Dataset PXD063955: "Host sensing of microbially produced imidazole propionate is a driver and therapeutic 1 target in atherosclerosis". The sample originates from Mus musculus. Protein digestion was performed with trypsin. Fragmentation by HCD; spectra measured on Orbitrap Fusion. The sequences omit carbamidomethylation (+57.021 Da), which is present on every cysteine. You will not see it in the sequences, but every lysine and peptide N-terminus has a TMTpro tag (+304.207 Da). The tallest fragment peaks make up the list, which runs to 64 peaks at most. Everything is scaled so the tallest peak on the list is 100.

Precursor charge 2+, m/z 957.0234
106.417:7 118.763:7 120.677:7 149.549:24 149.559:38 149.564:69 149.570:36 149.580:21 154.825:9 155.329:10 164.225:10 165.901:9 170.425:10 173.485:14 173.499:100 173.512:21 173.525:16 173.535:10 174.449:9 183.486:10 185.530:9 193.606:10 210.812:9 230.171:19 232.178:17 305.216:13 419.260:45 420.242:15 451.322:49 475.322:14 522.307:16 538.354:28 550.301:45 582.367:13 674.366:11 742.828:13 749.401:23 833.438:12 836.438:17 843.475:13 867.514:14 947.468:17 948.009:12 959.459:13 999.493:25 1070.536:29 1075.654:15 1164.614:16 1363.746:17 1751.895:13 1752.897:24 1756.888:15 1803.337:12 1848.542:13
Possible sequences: {"NMPWNVDTLSK": "99%"}
Chemical formula: C73[13C]14H139N17[15N]4O24S
Theoretical neutral mass: 1912.0374 Da
Bond coverage: 7 of 10
From protein: Hsp90 co-chaperone Cdc37 (Cdc37, Q61081)
Protein positions: 112-122
Precursor neutral mass: 1912.032 Da
What each peak is: y1 451.322 | b2 550.301 | b1 419.260 | y2 538.354 | b5 947.468 | y9 1363.746 | a2 522.307 | y5 867.514 | cleaved tag 305.216 | b4 833.438